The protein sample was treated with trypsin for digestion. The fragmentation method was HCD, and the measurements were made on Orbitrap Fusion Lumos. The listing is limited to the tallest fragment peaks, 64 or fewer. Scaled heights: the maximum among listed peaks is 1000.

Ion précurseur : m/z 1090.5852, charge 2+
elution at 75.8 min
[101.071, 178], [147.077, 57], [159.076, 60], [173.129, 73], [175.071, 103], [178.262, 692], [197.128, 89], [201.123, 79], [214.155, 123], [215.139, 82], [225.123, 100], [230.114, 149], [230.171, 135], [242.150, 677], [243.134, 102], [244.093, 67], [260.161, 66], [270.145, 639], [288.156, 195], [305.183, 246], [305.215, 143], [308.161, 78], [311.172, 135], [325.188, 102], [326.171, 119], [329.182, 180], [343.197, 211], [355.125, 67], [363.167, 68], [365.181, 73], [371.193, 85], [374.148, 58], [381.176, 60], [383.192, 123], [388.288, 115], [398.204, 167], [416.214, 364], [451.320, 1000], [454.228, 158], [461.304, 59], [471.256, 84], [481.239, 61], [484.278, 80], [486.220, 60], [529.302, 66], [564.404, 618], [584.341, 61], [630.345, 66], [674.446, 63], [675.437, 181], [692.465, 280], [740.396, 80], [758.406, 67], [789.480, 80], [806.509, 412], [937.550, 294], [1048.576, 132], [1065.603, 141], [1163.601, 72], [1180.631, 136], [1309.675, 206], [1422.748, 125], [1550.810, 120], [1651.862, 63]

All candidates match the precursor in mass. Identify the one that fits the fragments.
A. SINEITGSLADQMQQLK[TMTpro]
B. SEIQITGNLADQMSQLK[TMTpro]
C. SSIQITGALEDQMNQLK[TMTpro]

The answer is C. Totals of matched b and y ions: 4 for A, 3 for B and 17 for C.

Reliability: near certain
What each peak is:
451.320,y1
564.404,y2
692.465,y3
806.509,y4
937.550,y5
1065.603,y6
1180.631,y7
1309.675,y8
1422.748,y9
1550.810,y11
1651.862,y12
175.071,b2
288.156,b3
416.214,b4
529.302,b5
630.345,b6
758.406,b8
675.437,y3-17
789.480,y4-17
1048.576,y6-17
1163.601,y7-17
270.145,b3-18
398.204,b4-18
740.396,b8-18
147.077,a2
260.161,a3
159.076,TG internal
173.129,SI-28 internal
197.128,IT-18 internal
201.123,SI internal
214.155,IQ-28 internal
215.139,IT internal
225.123,LE-18 internal
230.114,TGA internal
242.150,IQ internal
243.134,LE internal
244.093,DQ internal
311.172,SIQ-18 internal
325.188,QIT-18 internal
329.182,SIQ internal
343.197,QIT internal
371.193,GALE internal
374.148,QMN internal
486.220,LEDQ internal
101.071,imm(Q)
305.215,intact tag